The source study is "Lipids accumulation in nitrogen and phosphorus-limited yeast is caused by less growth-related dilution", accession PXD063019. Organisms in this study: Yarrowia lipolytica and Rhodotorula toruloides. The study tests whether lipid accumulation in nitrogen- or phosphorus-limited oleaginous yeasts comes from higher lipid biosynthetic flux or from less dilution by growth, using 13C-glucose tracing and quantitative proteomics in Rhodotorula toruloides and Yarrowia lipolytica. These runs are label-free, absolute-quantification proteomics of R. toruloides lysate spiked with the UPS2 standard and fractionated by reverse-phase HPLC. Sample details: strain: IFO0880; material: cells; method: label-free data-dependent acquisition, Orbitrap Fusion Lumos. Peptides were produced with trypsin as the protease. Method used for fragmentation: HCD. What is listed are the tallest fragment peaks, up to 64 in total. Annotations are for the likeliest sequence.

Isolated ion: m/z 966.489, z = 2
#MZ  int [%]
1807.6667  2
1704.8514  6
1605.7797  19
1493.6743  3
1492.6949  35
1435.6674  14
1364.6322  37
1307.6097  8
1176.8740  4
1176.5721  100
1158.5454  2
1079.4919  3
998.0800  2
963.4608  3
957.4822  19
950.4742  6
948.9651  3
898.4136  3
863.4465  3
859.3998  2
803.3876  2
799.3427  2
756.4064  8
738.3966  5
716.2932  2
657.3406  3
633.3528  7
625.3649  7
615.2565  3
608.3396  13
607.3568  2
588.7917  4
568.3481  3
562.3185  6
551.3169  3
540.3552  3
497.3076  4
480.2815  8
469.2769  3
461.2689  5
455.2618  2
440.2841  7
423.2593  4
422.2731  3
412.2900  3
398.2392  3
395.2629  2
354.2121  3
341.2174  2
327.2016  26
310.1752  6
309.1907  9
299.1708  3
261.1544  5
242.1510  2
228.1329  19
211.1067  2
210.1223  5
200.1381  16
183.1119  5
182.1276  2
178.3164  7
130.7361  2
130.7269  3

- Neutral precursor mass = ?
  1930.963 Da. Working: subtract the proton mass 1.00728 from the m/z, then multiply by 2.

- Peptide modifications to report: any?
  No, none.

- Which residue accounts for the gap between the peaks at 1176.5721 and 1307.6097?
  A difference of 131.0376 is observed; it matches methionine (M), residue mass 131.0405.

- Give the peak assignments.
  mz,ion
261.1544,y2 +NK
461.2689,y4 +TV
562.3185,y5 +T
633.3528,y6 +A
863.4465,y8 +TE
950.4742,y9 +S
1176.5721,y11 +PE
588.7917,y11^2
1307.6097,y12 +M
1364.6322,y13 +G
1435.6674,y14 +A
1492.6949,y15 +G
1605.7797,y16 +L
803.3876,y16^2
1704.8514,y17 +V
228.1329,b2 +QV
327.2016,b3 +V
440.2841,b4 +L
497.3076,b5 +G
568.3481,b6 +A
625.3649,b7 +G
756.4064,b8 +M
1158.5454,y11-18
210.1223,b2-18
211.1067,b2-17
309.1907,b3-18
310.1752,b3-17
422.2731,b4-18
423.2593,b4-17
480.2815,b5-17
551.3169,b6-17
607.3568,b7-18
608.3396,b7-17
738.3966,b8-18
200.1381,a2
412.2900,a4
957.4822,p-18^2
242.1510,int LGA
299.1708,int LGAG
341.2174,int VLGA
615.2565,int PESTEA

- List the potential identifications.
  QVVLGAGMPESTEATTVNK
Match confidence: almost certain

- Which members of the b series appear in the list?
  b2, b3, b4, b5, b6, b7 and b8.

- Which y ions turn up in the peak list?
  y2, y4, y5, y6, y8, y9, y11, y12, y13, y14, y15, y16 and y17.

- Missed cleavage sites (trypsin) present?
  Zero missed sites.